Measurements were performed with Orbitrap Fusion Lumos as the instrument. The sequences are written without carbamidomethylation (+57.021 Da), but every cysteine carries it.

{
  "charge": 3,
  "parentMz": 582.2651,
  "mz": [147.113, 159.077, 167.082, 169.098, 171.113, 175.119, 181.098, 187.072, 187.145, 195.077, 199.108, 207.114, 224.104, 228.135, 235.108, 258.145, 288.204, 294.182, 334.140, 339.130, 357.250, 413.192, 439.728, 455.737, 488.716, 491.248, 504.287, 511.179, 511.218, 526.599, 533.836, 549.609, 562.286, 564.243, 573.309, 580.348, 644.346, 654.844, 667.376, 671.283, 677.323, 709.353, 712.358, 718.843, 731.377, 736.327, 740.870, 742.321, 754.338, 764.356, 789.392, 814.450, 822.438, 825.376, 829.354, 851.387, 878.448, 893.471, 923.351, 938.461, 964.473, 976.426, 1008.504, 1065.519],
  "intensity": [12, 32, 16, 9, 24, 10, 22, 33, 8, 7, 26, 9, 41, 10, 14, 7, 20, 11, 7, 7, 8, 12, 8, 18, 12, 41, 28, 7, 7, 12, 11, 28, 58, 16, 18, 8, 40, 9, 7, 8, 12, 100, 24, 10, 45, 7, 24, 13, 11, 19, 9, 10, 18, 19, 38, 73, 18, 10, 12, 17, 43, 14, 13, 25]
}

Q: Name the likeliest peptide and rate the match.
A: S[Phospho]PGDTAKDALFASQEK
Posterior probability: 99%

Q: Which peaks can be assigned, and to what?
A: y1 147.113, b2-H3PO4 167.082, b3-H3PO4 224.104, y2-H2O 258.145, b4-H3PO4 339.130, b9-H3PO4^2+ 413.192, y4 491.248, b6-H3PO4 511.218, y15^3+ 526.599, p-H3PO4^3+ 549.609, y5 562.286, y12^2+ 654.844, y6 709.353, y13^2+ 712.358, y14^2+ 740.870, b8-H3PO4 754.338, y15^2+ 789.392, y7 822.438, b9-H3PO4 825.376, y8 893.471, b9 923.351, b10-H3PO4 938.461, y9 1008.504